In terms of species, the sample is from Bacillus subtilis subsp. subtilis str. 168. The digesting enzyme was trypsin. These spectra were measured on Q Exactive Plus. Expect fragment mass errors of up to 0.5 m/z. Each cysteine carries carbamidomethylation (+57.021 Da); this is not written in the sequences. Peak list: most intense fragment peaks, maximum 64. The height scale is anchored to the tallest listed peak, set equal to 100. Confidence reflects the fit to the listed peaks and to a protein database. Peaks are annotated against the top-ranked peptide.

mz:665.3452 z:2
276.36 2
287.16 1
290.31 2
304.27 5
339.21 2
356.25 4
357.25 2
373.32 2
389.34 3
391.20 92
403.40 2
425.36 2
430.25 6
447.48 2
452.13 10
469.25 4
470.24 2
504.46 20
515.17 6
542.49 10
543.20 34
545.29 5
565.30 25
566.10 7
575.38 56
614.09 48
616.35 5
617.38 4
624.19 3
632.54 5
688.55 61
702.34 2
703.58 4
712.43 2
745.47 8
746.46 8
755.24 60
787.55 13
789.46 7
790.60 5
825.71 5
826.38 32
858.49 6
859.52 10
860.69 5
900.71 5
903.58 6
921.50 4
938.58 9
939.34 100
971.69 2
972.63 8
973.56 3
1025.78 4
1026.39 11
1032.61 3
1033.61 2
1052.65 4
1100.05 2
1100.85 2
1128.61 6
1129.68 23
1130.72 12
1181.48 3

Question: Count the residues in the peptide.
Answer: 12 amino acid residues.

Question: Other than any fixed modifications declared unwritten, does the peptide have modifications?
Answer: Yes, this peptide has cyclisation to pyroglutamate on the N-terminus.

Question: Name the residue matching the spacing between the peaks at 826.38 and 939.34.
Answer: Peak-to-peak difference 112.96; matches leucine or isoleucine (L/I), residue mass 113.08.

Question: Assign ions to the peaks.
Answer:
- y2 +ER, 304.27
- y3 +S, 391.20
- y4 +I, 504.46
- y5 +A, 575.38
- y6 +I, 688.55
- y7 +V, 787.55
- y8 +L, 900.71
- b4, 430.25
- b5 +L, 543.20
- b7 +VI, 755.24
- b8 +A, 826.38
- b9 +I, 939.34
- b10 +S, 1026.39
- b6-H2O, 624.19
- b9-H2O, 921.50
- a5, 515.17

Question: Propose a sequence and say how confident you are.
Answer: {"(pyro)-QTGCLVIAISER": "99%"}

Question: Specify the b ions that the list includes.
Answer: b4, b5, b7, b8, b9 and b10.

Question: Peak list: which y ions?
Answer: y2, y3, y4, y5, y6, y7 and y8.

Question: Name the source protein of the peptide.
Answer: DNA integrity scanning protein DisA (disA, P37573), residues 120 to 131.